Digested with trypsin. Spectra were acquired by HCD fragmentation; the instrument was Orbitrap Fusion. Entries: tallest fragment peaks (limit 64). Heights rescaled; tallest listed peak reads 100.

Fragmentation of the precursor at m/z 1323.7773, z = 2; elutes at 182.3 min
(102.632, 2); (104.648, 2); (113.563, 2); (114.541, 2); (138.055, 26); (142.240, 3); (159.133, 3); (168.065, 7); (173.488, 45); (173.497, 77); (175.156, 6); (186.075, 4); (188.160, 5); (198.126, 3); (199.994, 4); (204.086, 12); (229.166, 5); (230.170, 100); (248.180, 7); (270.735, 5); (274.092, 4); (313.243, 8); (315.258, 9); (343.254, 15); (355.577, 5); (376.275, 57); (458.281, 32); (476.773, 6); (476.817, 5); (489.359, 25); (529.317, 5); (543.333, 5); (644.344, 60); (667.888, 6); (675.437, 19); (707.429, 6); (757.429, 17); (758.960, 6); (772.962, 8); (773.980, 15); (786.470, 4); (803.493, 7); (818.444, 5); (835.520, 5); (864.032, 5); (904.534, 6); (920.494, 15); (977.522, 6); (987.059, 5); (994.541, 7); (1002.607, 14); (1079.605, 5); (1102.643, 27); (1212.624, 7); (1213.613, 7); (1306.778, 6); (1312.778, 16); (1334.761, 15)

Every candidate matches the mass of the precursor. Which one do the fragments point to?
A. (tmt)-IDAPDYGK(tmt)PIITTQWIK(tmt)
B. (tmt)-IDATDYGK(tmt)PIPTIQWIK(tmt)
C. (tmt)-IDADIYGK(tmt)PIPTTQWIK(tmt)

Answer: C ((tmt)-IDADIYGK(tmt)PIPTTQWIK(tmt)). Matched fragment ions of the b and y series: 9 for A, 8 for B and 20 for C.

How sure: 99%
Annotated peaks:
ion	m/z
tag ion	230.170
a1	315.258
b1	343.254
y1	376.275
b2	458.281
y2	489.359
b3	529.317
b4	644.344
b8++	667.888
y3	675.437
b5	757.429
b10++	772.962
y4-NH3	786.470
y4	803.493
y10++	835.520
y11++	864.032
y5	904.534
b6	920.494
b7	977.522
b15++	1079.605
y7	1102.643
a8	1306.778
y9	1312.778
b8	1334.761